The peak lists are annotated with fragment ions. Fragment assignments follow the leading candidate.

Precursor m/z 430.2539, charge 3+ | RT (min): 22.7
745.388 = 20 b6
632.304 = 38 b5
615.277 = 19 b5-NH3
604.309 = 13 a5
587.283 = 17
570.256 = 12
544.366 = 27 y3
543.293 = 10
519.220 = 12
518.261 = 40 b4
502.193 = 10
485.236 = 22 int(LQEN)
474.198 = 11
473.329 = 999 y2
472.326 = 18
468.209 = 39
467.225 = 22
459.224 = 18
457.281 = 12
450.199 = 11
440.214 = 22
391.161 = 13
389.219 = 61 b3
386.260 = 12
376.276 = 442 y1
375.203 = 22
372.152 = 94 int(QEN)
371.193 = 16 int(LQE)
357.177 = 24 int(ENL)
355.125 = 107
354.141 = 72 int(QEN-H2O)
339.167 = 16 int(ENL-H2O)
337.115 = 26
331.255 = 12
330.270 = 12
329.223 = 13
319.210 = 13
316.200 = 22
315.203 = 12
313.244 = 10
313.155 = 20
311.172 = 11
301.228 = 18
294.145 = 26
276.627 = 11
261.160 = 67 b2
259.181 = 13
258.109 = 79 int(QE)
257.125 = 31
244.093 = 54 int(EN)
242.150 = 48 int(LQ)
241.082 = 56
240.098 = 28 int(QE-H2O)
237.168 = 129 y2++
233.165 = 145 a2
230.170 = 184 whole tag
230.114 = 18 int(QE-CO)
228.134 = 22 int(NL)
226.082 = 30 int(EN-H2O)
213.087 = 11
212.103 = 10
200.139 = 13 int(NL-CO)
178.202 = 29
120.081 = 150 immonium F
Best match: FLQENLAPK(tmt)
Assignment confidence: confident
PTMs: a TMT 6/10/11-plex tag on K9
Calculated mass: 1287.7390 Da
Precursor mass error: +0.7 ppm
Bonds covered: 7 of 8
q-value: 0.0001
Protein's organism: Mus musculus
Residues whose order the peaks leave open: F1-L2

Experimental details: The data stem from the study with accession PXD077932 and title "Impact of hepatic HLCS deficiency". Species: Mus musculus. Experimental condition: run type: fraction series; material: liver; genotype: Hlcs floxed; time: 24 h fasted; tmt mix: eGFP-injected control and iCre-injected Hlcs liver knockout; fraction: 1. The peptides come from proteins digested with trypsin. Spectra from Orbitrap Fusion Lumos, fragmentation method HCD.